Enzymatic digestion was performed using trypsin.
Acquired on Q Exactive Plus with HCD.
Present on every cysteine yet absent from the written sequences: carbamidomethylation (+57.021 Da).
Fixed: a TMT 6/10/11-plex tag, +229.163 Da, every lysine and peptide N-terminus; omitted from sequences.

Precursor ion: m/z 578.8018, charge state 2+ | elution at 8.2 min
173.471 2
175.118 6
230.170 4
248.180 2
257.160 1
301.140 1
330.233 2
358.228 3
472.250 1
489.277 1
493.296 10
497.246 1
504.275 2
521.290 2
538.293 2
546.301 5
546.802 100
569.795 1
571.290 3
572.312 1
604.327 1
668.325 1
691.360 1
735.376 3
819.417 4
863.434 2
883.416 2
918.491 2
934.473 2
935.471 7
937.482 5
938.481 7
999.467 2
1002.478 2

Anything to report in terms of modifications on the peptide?
Yes, this peptide carries oxidation on M3.

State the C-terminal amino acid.
Arginine, written R.

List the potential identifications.
QYM(ox)SQVR - near certain

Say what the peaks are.
* 175.118 = y1
* 230.170 = intact tag
* 257.160 = y2-NH3
* 330.233 = a1
* 358.228 = b1
* 472.250 = y4-NH3
* 489.277 = y4
* 493.296 = a2
* 521.290 = b2
* 546.802 = p-CH4SO++
* 569.795 = p-H2O++
* 572.312 = y5-CH4SO
* 604.327 = b3-CH4SO
* 668.325 = b3
* 691.360 = b4-CH4SO
* 735.376 = y6-CH4SO
* 819.417 = b5-CH4SO
* 883.416 = b5
* 918.491 = b6-CH4SO

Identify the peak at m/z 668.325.
m/z 668.325 is due to b3, that is, the first 3 residues (QYM), charge 1+.

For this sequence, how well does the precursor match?
Theoretical m/z = 578.8027, thus error = -1.6 ppm.